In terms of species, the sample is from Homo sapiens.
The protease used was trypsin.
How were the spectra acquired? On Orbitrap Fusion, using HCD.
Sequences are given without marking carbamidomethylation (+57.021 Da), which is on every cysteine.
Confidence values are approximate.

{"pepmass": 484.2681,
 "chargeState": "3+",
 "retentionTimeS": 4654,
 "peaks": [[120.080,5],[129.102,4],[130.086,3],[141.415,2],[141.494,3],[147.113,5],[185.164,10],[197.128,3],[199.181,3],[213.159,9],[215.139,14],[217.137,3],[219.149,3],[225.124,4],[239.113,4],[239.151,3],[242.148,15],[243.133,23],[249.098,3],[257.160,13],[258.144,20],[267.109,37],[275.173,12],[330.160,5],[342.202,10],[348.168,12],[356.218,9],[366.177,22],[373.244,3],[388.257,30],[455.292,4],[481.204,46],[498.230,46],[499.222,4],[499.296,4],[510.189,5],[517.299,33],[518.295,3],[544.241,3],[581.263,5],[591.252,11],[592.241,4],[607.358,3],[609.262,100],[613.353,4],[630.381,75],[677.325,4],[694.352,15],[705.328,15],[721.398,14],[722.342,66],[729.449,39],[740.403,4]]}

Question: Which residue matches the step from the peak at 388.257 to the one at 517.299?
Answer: The gap equals 129.042 and corresponds to glutamate (E), which has a residue mass of 129.043.

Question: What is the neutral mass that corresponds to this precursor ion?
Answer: The value is 1449.782 Da, the product of (m/z − 1.00728) and 3.

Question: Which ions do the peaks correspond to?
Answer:
y1+ +K 147.11
y2+ +Q 275.17
y3+ +L 388.26
y4+ +E 517.30
y5+ +L 630.38
y6+ +V 729.45
b2+ +HE 267.11
b3+ +V 366.18
b4+ +D 481.20
b5+ +Q 609.26
b6+ +L 722.34
y1-H2O+ 129.10
y1-NH3+ 130.09
y2-H2O+ 257.16
y2-NH3+ 258.14
y5-NH3+ 613.35
b2-H2O+ 249.10
b3-H2O+ 348.17
b5-H2O+ 591.25
b5-NH3+ 592.24
a2+ 239.11
a5+ 581.26
a6+ 694.35
int. LV-CO 185.16
int. LV 213.16
int. LE-CO 215.14
int. LE-H2O 225.12
int. QL 242.15
int. LE 243.13
int. VLE 342.20
int. LEL 356.22

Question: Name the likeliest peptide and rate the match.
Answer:
#1 HEVDQLVLELQK (confidence 0.99)

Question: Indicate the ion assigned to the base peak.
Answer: Identity of m/z 609.262: b5+ - the first 5 residues (HEVDQ), charge 1+.

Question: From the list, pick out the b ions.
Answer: b2, b3, b4, b5 and b6.

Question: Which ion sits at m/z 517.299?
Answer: The signal at m/z 517.299 corresponds to y4+, namely the last 4 residues (ELQK), charge 1+.